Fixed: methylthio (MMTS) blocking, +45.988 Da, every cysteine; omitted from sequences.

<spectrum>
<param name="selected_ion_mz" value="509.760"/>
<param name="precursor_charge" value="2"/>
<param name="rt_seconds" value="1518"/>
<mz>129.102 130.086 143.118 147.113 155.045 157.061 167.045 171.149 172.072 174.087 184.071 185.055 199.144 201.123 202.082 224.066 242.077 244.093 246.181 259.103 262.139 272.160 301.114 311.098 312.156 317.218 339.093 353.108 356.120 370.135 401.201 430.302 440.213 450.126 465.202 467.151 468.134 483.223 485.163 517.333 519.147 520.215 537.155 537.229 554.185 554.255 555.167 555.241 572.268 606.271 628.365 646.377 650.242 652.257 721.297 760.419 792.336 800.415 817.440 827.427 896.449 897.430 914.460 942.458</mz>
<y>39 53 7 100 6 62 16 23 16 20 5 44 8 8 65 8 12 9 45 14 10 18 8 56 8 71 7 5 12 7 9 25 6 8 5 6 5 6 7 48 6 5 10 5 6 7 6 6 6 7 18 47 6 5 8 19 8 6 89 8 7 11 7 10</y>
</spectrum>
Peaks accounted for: {"147.11": "y1+ +K", "246.18": "y2+ +V", "317.22": "y3+ +A", "430.30": "y4+ +I", "517.33": "y5+ +S", "646.38": "y6+ +E", "760.42": "y7+ +N", "817.44": "y8+ +G", "202.08": "b2+ +SN", "259.10": "b3+ +G", "129.10": "y1-H2O+", "130.09": "y1-NH3+", "628.37": "y6-H2O+", "800.42": "y8-NH3+", "914.46": "y9-NH3+", "184.07": "b2-H2O+", "185.06": "b2-NH3+", "242.08": "b3-NH3+", "356.12": "b4-NH3+", "485.16": "b5-NH3+", "174.09": "a2+", "172.07": "NG internal", "201.12": "SI internal", "244.09": "NE internal", "272.16": "SIA internal", "301.11": "GNE internal", "401.20": "ESIA internal"}
Proposed peptide: SNGNESIAVK (very strong, 99%)
Mods: none
Molecular formula: C41H71N13O17
Calculated monoisotopic mass: 1017.5091 Da
Explained intensity: 68%
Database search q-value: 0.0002
Protein: UDP-glucose 4,6-dehydratase (AXG93_4666s1170, A0A176W4M3)
Taxon: Marchantia polymorpha
Order not fixed by the main ion series: S1-N2

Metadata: The specimen is from Marchantia polymorpha. The peptides come from proteins digested with trypsin. Mass spectrometer: Orbitrap Exploris 480. Fragmentation method: HCD.